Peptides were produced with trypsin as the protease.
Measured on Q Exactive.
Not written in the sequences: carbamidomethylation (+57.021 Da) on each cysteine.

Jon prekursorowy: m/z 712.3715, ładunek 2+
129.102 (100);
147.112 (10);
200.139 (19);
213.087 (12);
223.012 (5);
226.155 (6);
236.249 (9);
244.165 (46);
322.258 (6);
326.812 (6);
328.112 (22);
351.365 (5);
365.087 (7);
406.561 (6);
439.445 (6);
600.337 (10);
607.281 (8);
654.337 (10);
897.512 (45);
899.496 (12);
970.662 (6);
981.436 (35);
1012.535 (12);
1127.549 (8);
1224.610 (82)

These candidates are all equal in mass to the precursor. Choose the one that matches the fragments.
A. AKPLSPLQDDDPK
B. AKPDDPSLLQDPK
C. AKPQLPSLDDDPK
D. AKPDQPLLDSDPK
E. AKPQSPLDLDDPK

B fits best. The b and y ion matches total 5 for A, 8 for B, 5 for C, 6 for D and 5 for E.

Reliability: 0.99
Peak labels:
- 129.10: y(1)-H2O
- 147.11: y(1)
- 200.14: b(2)
- 213.09: internal PD
- 226.16: y(2)-H2O
- 244.17: y(2)
- 328.11: internal PDD
- 600.34: y(5)
- 607.28: b(6)-NH3
- 897.51: y(8)
- 1012.54: y(9)
- 1127.55: y(10)
- 1224.61: y(11)